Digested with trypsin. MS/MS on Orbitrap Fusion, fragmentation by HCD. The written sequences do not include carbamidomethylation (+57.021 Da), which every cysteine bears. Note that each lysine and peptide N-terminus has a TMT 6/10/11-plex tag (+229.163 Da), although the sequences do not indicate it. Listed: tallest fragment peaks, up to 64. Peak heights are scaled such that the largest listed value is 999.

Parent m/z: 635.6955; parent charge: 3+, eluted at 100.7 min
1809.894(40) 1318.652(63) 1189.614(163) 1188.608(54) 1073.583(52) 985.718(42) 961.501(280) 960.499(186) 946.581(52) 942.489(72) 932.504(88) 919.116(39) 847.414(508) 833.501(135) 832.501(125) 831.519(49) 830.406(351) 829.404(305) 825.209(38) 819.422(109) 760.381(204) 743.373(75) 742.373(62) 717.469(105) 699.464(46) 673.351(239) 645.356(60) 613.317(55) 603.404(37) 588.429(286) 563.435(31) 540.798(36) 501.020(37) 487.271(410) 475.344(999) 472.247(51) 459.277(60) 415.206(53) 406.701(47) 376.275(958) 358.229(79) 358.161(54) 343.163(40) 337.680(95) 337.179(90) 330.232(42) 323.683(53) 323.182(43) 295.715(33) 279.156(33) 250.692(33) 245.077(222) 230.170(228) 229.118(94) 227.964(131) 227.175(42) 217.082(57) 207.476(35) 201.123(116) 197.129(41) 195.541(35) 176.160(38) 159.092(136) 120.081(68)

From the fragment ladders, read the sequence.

A precursor at m/z 635.6955 with charge 3+ means a neutral mass of 1904.065 Da.

y ladder, starting at 19.018 for water plus a proton, read from the C-terminus:
y1 376.275: +357.257 = K(+229.16)
y2 475.344: +99.069 = V
y3 588.429: +113.085 = L/I
y4 717.469: +129.040 = E
y5 832.501: +115.032 = D
End of the y ladder to MH+: 1072.57 = unidentified residues

b series (read from the N-terminus; start 1.007, a proton):
b1 358.229: +357.222 = Q with the terminal +229.16
b2 487.271: +129.042 = E
b3 673.351: +186.080 = W
b4 760.381: +87.030 = S
b5 847.414: +87.033 = S
b6 960.499: +113.085 = L/I
b7 1073.583: +113.084 = L/I
b8 1188.608: +115.025 = D

This spectrum was matched to QEWSSLLDELVK, which has a computed mass of 1904.066 Da. Telling L from I takes more than these masses.

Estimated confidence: very strong
Fragment ions: 376.275 = y1 | 475.344 = y2 | 588.429 = y3 | 717.469 = y4 | 832.501 = y5 | 358.229 = b1 | 487.271 = b2 | 673.351 = b3 | 760.381 = b4 | 847.414 = b5 | 960.499 = b6 | 1073.583 = b7 | 1188.608 = b8 | 699.464 = y4-H2O | 742.373 = b4-H2O | 829.404 = b5-H2O | 942.489 = b6-H2O | 330.232 = a1 | 459.277 = a2 | 645.356 = a3 | 819.422 = a5 | 932.504 = a6 | 201.123 = internal SL | 217.082 = internal DE-CO | 227.175 = internal LL | 229.118 = internal LD | 245.077 = internal DE | 358.161 = internal LDE | 159.092 = imm(W) | 230.170 = tag ion | 833.501 = y5 iso1